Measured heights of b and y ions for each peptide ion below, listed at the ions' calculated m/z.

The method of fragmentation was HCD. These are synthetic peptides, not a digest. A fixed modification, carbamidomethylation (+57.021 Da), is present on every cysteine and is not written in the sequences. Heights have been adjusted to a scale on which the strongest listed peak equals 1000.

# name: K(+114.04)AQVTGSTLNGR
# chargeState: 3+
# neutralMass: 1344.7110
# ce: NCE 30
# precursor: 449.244
mz         Abundance  label
================================
175.12     150        y1
230.14     70         y4(2+)
232.14     140        y2
314.18     270        b2
321.68     140        b5(2+)
346.18     1000       y3
442.24     830        b3
459.27     860        y4
541.31     530        b4
560.32     550        y5
642.36     110        b5
647.35     280        y6
699.38     160        b6
704.37     970        y7
786.41     60         b7
805.42     280        y8
887.46     80         b8

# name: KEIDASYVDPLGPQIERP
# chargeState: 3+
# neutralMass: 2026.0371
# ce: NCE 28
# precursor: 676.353
mz         Abundance  label
================================
116.07     167        y1
272.17     95         y2
370.21     548        y6(2+)
371.23     24         b3
398.72     214        y7(2+)
401.21     167        y3
404.20     48         b7(2+)
453.73     48         b8(2+)
503.79     690        y9(2+)
511.25     95         b9(2+)
514.30     214        y4
557.29     95         b5
559.77     262        b10(2+)
561.30     95         y10(2+)
616.31     48         b11(2+)
642.36     143        y5
644.33     214        b6
739.41     810        y6
796.43     1000       y7
807.39     428        b7
906.46     214        b8
909.52     167        y8
1006.57    333        y9
1021.48    738        b9
1121.59    119        y10
1231.62    95         b11

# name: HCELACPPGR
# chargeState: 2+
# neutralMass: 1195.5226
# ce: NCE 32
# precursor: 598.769
mz         Abundance  label
================================
175.12     180        y1
232.14     30         y2
298.10     1000       b2
329.19     110        y3
426.25     700        y4
427.14     230        b3
483.20     10         b8(2+)
540.22     120        b4
586.28     280        y5
611.26     110        b5
657.31     390        y6
770.40     350        y7
899.44     480        y8
965.40     20         b8
1059.47    240        y9

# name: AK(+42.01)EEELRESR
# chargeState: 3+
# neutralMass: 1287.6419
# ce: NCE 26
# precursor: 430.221
mz         Abundance  label
================================
175.12     10         y1
242.15     100        b2
262.15     50         y2
330.69     110        y5(2+)
371.19     10         b3
395.21     40         y6(2+)
459.74     150        y7(2+)
524.26     1000       y8(2+)
609.31     290        y9(2+)

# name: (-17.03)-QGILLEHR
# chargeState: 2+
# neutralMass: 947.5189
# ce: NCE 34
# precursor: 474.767
mz         Abundance  label
================================
169.06     30         b2
175.12     300        y1
277.66     150        y4(2+)
282.14     100        b3
312.18     790        y2
334.20     230        y5(2+)
390.74     20         y6(2+)
395.23     240        b4
441.22     950        y3
508.31     30         b5
554.30     1000       y4
667.39     340        y5

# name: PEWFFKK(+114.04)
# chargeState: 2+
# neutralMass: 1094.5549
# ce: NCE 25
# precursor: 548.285
mz         Abundance  label
================================
227.10     720        b2
261.16     190        y1
389.25     120        y2
413.18     210        b3
536.32     240        y3
560.25     50         b4
683.39     340        y4
707.32     60         b5
835.41     60         b6
869.47     1000       y5
998.51     230        y6

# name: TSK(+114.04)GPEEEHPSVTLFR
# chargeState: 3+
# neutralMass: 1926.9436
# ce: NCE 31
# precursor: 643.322
mz         Abundance  label
================================
175.12     50         y1
189.09     60         b2
322.19     10         y2
410.24     170        y7(2+)
431.22     130        b3
435.27     10         y3
478.77     50         y8(2+)
488.25     30         b4
536.32     50         y4
543.29     60         y9(2+)
555.25     30         b9(2+)
607.81     50         y10(2+)
635.39     40         y5
672.33     20         y11(2+)
720.86     330        y12(2+)
722.42     90         y6
749.37     1000       y13(2+)
819.47     620        y7
870.44     180        y14(2+)
913.96     30         y15(2+)
956.53     80         y8
972.43     20         b8
1085.57    30         y9
1109.49    20         b9
1214.62    10         y10